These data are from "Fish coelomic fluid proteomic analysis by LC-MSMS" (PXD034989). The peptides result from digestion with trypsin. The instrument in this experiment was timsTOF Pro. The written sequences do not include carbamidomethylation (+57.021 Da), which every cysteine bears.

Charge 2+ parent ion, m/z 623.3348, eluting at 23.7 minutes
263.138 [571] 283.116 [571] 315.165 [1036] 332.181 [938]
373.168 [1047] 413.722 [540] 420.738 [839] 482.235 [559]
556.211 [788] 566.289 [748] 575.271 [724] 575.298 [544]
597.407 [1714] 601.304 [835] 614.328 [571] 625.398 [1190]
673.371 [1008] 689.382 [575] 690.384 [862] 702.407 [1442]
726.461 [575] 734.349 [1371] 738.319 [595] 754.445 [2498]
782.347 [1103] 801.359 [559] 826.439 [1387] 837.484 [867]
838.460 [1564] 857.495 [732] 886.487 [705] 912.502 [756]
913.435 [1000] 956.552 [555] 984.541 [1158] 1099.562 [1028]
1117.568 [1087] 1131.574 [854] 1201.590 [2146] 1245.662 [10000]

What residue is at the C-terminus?
That is lysine (K).

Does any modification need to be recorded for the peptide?
No modifications to list.

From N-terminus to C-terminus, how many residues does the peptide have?
Residue count: 10.

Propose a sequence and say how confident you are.
LREILETEDK
Confidence: near certain
Runners-up: none found

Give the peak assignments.
1245.662: p, 754.445: b6, 597.407: a5, 838.460: b7-NH3, 734.349: y6, 625.398: b5, 984.541: b8, 373.168: y3-H2O, 1099.562: b9, 837.484: b7-H2O, 614.328: p-H2O^2